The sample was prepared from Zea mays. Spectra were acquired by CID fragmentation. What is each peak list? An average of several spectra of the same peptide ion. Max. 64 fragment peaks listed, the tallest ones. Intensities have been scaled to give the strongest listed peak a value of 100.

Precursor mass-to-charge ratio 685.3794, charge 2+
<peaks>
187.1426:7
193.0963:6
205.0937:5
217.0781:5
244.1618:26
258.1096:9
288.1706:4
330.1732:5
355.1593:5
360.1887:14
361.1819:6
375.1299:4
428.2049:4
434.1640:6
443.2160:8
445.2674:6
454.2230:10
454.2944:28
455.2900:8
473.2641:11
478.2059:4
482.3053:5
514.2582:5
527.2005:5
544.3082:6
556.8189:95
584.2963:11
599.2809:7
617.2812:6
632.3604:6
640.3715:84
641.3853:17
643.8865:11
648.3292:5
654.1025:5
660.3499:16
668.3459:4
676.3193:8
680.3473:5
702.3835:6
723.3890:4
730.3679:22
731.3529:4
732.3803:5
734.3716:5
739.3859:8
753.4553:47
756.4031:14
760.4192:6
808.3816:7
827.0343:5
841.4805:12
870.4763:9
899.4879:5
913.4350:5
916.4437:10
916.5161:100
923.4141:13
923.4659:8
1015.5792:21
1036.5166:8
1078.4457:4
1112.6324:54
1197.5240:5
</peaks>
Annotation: 244.1618: y2; 454.2944: y4; 640.3715: y5; 753.4553: y6; 916.5161: y7; 1015.5792: y8; 1112.6324: y9; 556.8189: y9(2+); 355.1593: b4; 454.2230: b5; 617.2812: b6; 730.3679: b7; 916.4437: b8; 899.4879: y7-NH3; 599.2809: b6-H2O; 360.1887: internal PVY; 473.2641: internal PVYL; 756.4031: internal PVYLWP; 455.2900: y4 13C; 641.3853: y5 13C
Possible identities:
1. AGEPVYLWPLPK [0.99]
Molecular formula: C68H100N14O16 | Monoisotopic mass: 1368.7442 Da | Intensity explained: 67% | Stretches of unproven order: A1-E3, P9-L10, P11-K12